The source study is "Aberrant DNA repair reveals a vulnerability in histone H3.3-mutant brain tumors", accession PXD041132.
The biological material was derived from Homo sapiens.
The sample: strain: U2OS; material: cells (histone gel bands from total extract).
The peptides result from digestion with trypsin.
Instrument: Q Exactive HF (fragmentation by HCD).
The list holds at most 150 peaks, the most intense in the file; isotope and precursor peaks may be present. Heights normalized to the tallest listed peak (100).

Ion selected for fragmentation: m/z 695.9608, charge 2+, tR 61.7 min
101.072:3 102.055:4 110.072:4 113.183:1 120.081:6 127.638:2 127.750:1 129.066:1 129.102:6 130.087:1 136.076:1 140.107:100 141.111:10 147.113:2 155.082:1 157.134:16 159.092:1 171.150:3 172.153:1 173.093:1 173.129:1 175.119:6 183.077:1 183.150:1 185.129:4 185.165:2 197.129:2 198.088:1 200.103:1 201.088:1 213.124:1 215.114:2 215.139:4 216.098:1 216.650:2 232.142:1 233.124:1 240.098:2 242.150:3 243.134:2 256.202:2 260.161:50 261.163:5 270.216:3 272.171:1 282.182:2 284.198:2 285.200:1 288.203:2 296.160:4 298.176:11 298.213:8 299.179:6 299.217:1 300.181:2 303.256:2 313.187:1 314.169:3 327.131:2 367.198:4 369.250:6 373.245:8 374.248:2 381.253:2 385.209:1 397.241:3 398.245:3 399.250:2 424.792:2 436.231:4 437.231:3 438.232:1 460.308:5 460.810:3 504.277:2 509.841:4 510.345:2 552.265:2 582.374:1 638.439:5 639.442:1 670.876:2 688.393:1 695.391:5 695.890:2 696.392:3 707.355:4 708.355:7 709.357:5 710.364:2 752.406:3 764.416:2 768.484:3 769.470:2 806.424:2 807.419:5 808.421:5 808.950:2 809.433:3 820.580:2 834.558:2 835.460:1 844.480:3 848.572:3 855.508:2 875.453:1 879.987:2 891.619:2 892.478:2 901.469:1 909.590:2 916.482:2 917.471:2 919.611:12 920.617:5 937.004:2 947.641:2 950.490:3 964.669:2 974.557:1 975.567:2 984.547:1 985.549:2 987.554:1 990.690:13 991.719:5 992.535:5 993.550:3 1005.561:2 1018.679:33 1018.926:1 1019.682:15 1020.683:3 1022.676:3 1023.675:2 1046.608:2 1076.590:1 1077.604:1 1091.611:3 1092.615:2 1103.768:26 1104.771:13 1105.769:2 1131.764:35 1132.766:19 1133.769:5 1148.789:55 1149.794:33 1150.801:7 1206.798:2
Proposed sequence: AIK[Propionyl]LRPIAVIK[Propionyl]G
Estimated probability: 90%
Monoisotopic mass: 1389.9072 Da
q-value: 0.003
From protein: RNA-splicing ligase RtcB homolog (RTCB, Q9Y3I0)
Protein positions: 494-505
Organism: Homo sapiens
Precursor neutral mass: 1389.907 Da
Peak labels:
157.13	a(2)
185.13	b(2)
242.15	y(2)-18
243.13	y(2)-17
260.16	y(2)
261.16	y(2)+i
282.18	internal PIA
284.20	internal IAV
369.25	b(3)
373.25	y(3)
374.25	y(3)+i
381.25	internal PIAV
424.79	b(7)(2+)
460.31	b(8)(2+)
460.81	b(8)(2+)+i
509.84	b(9)(2+)
510.35	b(9)(2+)+i
638.44	b(5)
639.44	b(5)+i
820.58	a(7)
848.57	b(7)
891.62	a(8)
909.59	y(8)
919.61	b(8)
920.62	b(8)+i
990.69	a(9)
1018.68	b(9)
1019.68	b(9)+i
1020.68	b(9)+2i
1022.68	y(9)
1023.68	y(9)+i
1103.77	a(10)
1104.77	a(10)+i
1105.77	a(10)+2i
1131.76	b(10)
1132.77	b(10)+i
1133.77	b(10)+2i
1206.80	y(10)